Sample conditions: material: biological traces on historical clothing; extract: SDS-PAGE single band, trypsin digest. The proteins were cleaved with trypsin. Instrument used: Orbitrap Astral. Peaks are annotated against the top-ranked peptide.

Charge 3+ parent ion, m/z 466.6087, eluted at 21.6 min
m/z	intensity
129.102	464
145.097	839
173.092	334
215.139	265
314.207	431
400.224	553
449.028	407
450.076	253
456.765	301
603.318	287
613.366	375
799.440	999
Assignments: 129.102 -> y1-H2O; 145.097 -> a2; 173.092 -> b2; 215.139 -> int TL; 314.207 -> int TLV; 400.224 -> y7++; 456.765 -> y8++; 603.318 -> y5; 613.366 -> y11++; 799.440 -> y7
Putative peptide: TATLVIPVGENRK
ID confidence: toss-up, 45%
Close rivals: TATLVLPVGENRK, toss-up, 45%
The sequence fits with Ile and with Leu.
Observed mass: 1396.804 Da